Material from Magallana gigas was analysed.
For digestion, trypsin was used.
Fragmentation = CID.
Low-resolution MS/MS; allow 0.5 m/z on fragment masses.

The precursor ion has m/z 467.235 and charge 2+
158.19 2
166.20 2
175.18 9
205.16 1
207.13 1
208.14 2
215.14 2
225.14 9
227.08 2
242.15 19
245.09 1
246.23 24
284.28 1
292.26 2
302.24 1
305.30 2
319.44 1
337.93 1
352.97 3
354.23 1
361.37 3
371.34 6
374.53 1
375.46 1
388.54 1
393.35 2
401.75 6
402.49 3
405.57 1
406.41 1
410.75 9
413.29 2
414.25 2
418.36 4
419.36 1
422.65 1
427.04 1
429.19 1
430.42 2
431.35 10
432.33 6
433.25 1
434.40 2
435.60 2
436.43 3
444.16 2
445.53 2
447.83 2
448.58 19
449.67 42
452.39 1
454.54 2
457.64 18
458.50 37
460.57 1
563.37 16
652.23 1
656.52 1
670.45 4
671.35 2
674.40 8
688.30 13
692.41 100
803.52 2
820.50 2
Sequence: IQETTDAR
ID confidence: 99%
Mods: none | Elemental formula: C37H64N12O16 | Matched intensity: 61% | Bonds covered: 6 of 7 | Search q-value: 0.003 | Neutral mass: 932.455 Da
Assigned peaks: 175.18 y1+, 246.23 y2+, 361.37 y3+, 563.37 y5+, 692.41 y6+, 410.75 y7++, 242.15 b2+, 371.34 b3+, 688.30 b6+, 158.19 y1-NH3+, 674.40 y6-H2O+, 401.75 y7-H2O++, 225.14 b2-NH3+, 670.45 b6-H2O+, 458.50 precursor-H2O++